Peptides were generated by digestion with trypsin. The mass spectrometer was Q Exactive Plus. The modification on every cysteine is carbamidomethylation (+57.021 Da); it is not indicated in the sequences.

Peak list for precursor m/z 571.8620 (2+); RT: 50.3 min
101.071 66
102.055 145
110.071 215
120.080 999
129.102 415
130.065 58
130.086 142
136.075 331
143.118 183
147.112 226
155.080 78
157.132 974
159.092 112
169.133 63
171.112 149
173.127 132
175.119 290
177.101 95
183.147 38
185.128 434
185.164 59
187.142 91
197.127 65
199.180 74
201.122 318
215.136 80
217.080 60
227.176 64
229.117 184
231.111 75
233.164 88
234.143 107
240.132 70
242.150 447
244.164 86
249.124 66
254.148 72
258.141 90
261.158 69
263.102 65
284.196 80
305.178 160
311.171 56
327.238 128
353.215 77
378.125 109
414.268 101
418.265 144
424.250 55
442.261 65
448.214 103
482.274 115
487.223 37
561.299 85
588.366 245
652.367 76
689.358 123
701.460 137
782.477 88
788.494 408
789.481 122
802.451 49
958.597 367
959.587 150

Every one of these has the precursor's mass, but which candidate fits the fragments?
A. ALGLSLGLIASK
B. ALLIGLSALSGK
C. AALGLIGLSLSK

It is A, ALGLSLGLIASK. Per candidate, the matched b and y ions number 11 for A, 3 for B and 2 for C.

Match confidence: 99%
Assignments: {"147.11": "y1", "234.14": "y2", "305.18": "y3", "418.27": "y4", "588.37": "y6", "701.46": "y7", "788.49": "y8", "958.60": "y10", "185.13": "b2", "242.15": "b3", "442.26": "b5", "129.10": "y1-18", "130.09": "y1-17", "424.25": "b5-18", "157.13": "a2", "414.27": "a5", "240.13": "internal GLS-18", "258.14": "internal GLS", "284.20": "internal LGL"}